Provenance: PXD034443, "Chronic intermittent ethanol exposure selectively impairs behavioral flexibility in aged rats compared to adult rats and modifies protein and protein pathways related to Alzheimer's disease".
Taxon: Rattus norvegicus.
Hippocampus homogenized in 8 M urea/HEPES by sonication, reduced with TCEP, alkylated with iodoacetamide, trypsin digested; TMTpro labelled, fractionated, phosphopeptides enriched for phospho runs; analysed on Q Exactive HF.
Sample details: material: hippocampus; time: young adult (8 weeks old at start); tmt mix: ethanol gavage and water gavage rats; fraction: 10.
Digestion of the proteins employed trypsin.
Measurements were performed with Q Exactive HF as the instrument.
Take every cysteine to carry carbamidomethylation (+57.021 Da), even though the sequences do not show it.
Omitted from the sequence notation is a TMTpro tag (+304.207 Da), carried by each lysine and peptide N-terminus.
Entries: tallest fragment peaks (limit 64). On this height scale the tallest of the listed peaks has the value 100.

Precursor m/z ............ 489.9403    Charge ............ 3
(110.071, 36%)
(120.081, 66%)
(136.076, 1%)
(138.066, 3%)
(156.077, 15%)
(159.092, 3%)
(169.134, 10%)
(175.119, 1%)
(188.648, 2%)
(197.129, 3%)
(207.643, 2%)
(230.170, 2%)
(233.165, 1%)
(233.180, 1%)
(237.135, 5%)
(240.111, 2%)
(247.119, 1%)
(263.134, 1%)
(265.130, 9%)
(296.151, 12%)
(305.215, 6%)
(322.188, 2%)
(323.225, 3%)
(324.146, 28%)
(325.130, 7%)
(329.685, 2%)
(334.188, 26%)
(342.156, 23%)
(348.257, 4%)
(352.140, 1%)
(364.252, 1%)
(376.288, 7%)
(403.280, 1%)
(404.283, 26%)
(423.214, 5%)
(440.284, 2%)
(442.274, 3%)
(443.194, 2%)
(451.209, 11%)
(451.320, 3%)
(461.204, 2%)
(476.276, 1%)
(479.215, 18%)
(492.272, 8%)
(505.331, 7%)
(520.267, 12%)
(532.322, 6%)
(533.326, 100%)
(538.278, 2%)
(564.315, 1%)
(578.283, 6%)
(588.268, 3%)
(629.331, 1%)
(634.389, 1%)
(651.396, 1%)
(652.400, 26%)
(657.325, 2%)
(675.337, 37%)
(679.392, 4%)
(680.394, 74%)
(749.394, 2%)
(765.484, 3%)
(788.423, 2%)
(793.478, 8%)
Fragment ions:
110.07	H immonium
120.08	F immonium
138.07	y1-H2O
156.08	y1
159.09	W immonium
169.13	int(PV-CO)
197.13	int(PV)
237.14	int(VH)
240.11	y3++
305.22	cleaved tag
324.15	y2-H2O
334.19	int(PVH)
342.16	y2
376.29	a1
404.28	b1
423.21	int(VHW)
461.20	y3-H2O
479.22	y3
505.33	a2
520.27	int(PVHW)
533.33	b2
578.28	y4
652.40	a3
675.34	y5
680.39	b3
765.48	a4
788.42	y6
793.48	b4
Assignment: VEFLPVHWH
Match probability: 0.99
Mods: only the fixed ones
Elemental formula: C66[13C]7H103N15[15N]2O15
Share of listed intensity explained: 84%
Backbone bonds with an ion: 8 of 8
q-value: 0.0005
Observed mass: 1466.799 Da
Cleavage: one end was not made by the enzyme
Order taken from the database: none